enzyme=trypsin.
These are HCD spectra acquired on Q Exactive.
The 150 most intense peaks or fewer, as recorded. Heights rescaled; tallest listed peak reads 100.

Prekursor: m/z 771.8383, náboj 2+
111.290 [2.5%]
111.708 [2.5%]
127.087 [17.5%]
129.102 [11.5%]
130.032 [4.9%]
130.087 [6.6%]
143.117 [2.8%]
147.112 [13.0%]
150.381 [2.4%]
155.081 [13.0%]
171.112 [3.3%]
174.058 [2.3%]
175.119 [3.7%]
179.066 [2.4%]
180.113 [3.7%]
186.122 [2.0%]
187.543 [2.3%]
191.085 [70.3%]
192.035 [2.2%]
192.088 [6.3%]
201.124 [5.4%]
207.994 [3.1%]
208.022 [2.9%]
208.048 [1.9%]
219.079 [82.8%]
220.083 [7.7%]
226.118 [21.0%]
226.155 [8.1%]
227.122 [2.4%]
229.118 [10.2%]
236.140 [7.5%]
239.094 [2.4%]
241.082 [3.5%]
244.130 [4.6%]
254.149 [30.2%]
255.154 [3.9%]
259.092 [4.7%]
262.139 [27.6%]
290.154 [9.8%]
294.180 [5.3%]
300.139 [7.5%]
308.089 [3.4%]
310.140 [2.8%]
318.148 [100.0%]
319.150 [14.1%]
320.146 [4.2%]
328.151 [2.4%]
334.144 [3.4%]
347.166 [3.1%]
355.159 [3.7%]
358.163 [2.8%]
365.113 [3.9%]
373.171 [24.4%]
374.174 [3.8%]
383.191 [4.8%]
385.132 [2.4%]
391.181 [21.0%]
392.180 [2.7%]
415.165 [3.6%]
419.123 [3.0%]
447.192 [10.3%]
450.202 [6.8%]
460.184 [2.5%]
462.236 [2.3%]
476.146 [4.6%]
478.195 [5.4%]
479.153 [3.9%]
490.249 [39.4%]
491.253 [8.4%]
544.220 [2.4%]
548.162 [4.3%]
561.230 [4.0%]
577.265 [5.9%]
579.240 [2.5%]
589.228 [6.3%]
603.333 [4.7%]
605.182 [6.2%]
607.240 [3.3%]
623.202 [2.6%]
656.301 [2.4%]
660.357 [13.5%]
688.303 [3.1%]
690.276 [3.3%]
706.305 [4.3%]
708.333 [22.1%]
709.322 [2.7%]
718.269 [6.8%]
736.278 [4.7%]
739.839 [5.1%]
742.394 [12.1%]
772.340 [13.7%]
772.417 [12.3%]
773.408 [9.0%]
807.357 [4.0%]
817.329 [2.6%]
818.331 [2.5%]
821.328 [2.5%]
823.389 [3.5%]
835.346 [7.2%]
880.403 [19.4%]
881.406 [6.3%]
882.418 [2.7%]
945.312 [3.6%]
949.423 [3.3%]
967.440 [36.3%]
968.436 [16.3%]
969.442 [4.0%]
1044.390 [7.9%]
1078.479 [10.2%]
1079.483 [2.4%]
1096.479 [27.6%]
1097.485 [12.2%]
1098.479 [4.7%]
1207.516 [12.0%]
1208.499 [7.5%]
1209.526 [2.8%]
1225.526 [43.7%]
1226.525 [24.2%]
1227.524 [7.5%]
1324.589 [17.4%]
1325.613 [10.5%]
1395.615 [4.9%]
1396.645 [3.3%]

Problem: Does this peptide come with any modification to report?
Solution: Yes. Modification list: oxidation on M1 and dioxidation on M8.

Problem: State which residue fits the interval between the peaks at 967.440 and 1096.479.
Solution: The distance between the peaks is 129.039, which fits the residue mass of glutamate (E), 129.043.

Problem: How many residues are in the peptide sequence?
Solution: It contains 14 residues.

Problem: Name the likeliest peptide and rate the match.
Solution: M[+15.9949]AVEESGM[+31.9898]GIVEDK
P(correct): 90%

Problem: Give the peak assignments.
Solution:
ion	m/z
y1	147.112
y2	262.139
y3	391.181
y4	490.249
y5	603.333
y6	660.357
y7	823.389
y8	880.403
y9	967.440
y10	1096.479
y11	1225.526
y12	1324.589
b2	219.079
b3	318.148
b4	447.192
y1-H2O	129.102
y1-NH3	130.087
y2-H2O	244.130
y3-H2O	373.171
y9-H2O	949.423
y10-H2O	1078.479
y11-H2O	1207.516
y11-NH3	1208.499
b2-CH4SO	155.081
b3-CH4SO	254.149
b3-H2O	300.139
b4-CH4SO	383.191
a2	191.085
a3	290.154
parent-CH4SO(2+)	739.839
AV-CO internal	143.117
AV internal	171.112
VE-CO internal	201.124
VE internal	229.118
EE-H2O internal	241.082
EE internal	259.092
SGM[+31.9898] internal	308.089
M[+31.9898]GI internal	334.144
VEE internal	358.163
SGM[+31.9898]G internal	365.113
a2 13C	192.088
b2 13C	220.083
b3-CH4SO 13C	255.154
b3 13C	319.150
y3-H2O 13C	374.174
y4 13C	491.253
y8 13C	881.406
y9 13C	968.436
y9 13C2	969.442
y10-H2O 13C	1079.483
y10 13C	1097.485
y11 13C	1226.525
y11 13C2	1227.524

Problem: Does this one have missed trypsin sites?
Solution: No missed cleavages.